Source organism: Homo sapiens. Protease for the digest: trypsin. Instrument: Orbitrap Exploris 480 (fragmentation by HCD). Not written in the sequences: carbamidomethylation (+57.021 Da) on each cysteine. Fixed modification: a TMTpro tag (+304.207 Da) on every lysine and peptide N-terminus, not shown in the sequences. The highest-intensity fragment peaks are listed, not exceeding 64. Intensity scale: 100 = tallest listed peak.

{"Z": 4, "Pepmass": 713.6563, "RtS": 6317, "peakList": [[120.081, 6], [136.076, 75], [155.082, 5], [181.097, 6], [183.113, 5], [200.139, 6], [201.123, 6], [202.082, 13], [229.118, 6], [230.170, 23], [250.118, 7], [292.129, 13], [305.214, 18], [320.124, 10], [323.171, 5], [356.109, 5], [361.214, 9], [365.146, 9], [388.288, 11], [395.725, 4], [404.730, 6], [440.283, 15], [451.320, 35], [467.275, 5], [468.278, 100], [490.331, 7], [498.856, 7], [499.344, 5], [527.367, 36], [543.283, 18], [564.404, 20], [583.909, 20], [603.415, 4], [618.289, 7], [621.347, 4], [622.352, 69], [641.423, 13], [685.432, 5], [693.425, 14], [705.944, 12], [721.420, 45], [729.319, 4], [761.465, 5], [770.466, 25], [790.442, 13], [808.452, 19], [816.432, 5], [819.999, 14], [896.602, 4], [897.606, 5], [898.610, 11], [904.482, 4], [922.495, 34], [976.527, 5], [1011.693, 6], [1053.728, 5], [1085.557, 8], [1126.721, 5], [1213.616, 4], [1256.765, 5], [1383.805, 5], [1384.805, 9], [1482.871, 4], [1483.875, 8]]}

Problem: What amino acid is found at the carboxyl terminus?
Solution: Residue: lysine (K).

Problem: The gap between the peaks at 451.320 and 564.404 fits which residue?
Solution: Spacing 113.084 -> leucine or isoleucine (L/I), residue mass 113.084.

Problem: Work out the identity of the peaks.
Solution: [(468.278, "b1"), (136.076, "Imm-Y"), (622.352, "b3"), (721.420, "b4"), (527.367, "y4^2+"), (451.320, "y1"), (922.495, "b6"), (770.466, "y8^2+"), (583.909, "y5^2+"), (564.404, "y2"), (808.452, "b5"), (305.214, "cleaved tag"), (440.283, "a1"), (693.425, "a4"), (819.999, "y9^2+"), (790.442, "b5-H2O"), (202.082, "int. SN"), (641.423, "y6^2+"), (292.129, "int. YQ"), (705.944, "y7^2+"), (365.146, "int. SNY"), (1085.557, "b7"), (490.331, "int. GK"), (618.289, "int. PGVSNY"), (498.856, "y3^2+"), (229.118, "int. VE"), (201.123, "int. VE-CO"), (761.465, "y8-H2O^2+"), (155.082, "int. PG"), (1053.728, "y4"), (1213.616, "b8"), (904.482, "b6-H2O"), (603.415, "int. IGK")]

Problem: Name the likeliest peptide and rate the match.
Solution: YPGVSNYQVEEDIGKLK (prob. 0.99)

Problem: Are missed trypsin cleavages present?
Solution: 1, C-terminal to K15.

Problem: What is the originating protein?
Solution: NEDD8-activating enzyme E1 regulatory subunit (NAE1, Q13564), residues 442 to 458.

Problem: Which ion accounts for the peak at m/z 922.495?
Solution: That's b6 at m/z 922.495, in other words the first 6 residues (YPGVSN), charge 1+.